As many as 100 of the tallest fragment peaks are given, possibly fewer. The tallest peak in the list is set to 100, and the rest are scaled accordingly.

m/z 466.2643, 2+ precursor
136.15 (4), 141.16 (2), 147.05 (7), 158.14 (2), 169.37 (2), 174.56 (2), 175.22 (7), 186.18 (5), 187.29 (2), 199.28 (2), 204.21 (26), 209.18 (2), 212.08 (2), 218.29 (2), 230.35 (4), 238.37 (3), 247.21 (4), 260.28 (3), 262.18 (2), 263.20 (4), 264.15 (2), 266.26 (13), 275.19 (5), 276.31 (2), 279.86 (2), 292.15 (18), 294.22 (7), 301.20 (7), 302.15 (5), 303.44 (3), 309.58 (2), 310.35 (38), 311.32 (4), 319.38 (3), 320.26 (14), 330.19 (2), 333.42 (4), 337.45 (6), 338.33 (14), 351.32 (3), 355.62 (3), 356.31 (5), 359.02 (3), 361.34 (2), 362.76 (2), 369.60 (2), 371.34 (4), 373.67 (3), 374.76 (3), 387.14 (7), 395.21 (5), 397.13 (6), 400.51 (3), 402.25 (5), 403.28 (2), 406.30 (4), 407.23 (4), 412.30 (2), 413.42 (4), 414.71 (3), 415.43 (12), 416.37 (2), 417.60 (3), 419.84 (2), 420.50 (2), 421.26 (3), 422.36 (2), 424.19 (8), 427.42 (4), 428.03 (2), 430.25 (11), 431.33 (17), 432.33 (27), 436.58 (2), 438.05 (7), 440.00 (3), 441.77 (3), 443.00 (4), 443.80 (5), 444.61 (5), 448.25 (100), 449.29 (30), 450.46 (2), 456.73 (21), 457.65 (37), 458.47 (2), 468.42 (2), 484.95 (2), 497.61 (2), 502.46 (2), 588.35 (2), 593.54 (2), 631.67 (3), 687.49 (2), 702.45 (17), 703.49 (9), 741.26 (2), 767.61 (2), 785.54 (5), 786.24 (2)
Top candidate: TKAEQVQK (prob. 98%)
Modified residues: none; Theoretical neutral mass: 930.5134 Da; Error: +0.6 ppm; Explained intensity: 15%; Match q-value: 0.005
What each peak is:
147.05  y(1)
275.19  y(2)
702.45  y(6)
301.20  b(3)
430.25  b(4)
785.54  b(7)
212.08  b(2)-H2O
412.30  b(4)-H2O
457.65  precursor-H2O 2+
703.49  y(6) isotope

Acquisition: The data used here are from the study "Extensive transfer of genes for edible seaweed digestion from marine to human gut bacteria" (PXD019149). Sample: Bacteroides thetaiotaomicron. Conditions of this sample: strain: 3731. The proteins had been digested by trypsin. Instrument: LTQ Orbitrap Classic; fragmentation: CID. Low-resolution MS/MS; allow 0.5 m/z on fragment masses.